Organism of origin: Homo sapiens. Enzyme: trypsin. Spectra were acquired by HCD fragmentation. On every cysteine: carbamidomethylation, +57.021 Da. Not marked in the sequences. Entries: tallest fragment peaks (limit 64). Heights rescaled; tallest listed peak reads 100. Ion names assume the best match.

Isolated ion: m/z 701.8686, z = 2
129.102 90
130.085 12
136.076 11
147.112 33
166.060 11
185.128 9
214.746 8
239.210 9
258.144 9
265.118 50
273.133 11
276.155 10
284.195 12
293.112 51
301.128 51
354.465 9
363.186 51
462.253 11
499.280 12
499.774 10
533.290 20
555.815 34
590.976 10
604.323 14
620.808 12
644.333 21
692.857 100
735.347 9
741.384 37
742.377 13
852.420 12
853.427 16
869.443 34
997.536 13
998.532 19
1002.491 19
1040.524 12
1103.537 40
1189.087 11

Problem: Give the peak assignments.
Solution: [(129.102, "y1-H2O"), (130.085, "y1-NH3"), (136.076, "imm. Y"), (147.112, "y1"), (258.144, "y2-H2O"), (265.118, "a2"), (276.155, "y2"), (293.112, "b2"), (363.186, "y3"), (462.253, "y4"), (533.290, "y5"), (555.815, "y10^2"), (604.323, "y6"), (644.333, "b5-H2O"), (692.857, "precursor-H2O^2"), (741.384, "y7"), (869.443, "y8"), (997.536, "y9")]

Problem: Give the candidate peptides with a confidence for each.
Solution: {"EYLKQHAAVSEK": "99%"}

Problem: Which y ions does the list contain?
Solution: y1, y2, y3, y4, y5, y6, y7, y8, y9 and y10.